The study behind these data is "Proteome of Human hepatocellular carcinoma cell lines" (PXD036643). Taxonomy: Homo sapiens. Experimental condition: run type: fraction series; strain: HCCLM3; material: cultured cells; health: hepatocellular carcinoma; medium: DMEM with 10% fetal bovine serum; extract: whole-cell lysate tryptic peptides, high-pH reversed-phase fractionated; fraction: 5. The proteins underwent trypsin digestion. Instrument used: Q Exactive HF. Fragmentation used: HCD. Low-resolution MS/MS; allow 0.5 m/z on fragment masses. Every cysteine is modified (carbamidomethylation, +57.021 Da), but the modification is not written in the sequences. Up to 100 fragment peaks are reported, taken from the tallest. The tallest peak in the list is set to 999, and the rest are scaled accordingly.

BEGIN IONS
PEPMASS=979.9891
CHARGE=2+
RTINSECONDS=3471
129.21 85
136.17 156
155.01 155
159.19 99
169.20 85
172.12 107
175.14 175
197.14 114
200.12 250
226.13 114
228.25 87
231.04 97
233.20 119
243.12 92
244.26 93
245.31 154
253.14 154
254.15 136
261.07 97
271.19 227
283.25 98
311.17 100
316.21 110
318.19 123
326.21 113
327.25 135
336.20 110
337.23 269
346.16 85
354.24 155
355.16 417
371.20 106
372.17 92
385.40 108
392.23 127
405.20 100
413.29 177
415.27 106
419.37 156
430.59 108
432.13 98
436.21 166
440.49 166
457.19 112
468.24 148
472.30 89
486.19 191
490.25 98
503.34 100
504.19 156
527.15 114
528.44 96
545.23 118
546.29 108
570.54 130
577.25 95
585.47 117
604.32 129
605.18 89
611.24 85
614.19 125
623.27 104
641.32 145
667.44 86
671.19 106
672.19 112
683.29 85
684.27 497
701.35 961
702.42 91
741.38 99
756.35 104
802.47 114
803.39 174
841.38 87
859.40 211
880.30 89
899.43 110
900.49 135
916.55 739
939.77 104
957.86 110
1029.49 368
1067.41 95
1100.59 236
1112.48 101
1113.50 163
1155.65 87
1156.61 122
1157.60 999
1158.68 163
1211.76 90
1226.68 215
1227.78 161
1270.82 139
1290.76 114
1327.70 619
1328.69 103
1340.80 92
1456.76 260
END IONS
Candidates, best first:
- QAATMEGIGAIGGTPPAFNR [0.99]
Formula: C84H135N25O27S; Theoretical neutral mass: 1957.9680 Da; Mass error: -2.2 ppm; Share of listed intensity explained: 51%; Bond coverage: 12 of 19; Source protein: Non-POU domain-containing octamer-binding protein (NONO, Q15233); Residues: 437-456; Protein's organism: Homo sapiens
Peaks accounted for:
172.12	a2
175.14	y1
200.12	b2
243.12	a3
253.14	b3-H2O
271.19	b3 or y2-H2O
354.24	b4-H2O
355.16	b4-NH3
372.17	b4
436.21	y3
486.19	b5-NH3
490.25	y4-NH3
503.34	b5
604.32	y5
614.19	b6-H2O
671.19	b7-H2O
672.19	b7-NH3
684.27	y6-NH3
701.35	y6
702.42	y6 isotope
802.47	y7 or b8
841.38	b9-H2O or y8-H2O
859.40	y8 or b9
899.43	y9-NH3
916.55	y9
1029.49	y10
1100.59	y11 or b12
1157.60	y12
1158.68	y12 isotope
1270.82	y13
1327.70	y14
1328.69	y14 isotope
1456.76	y15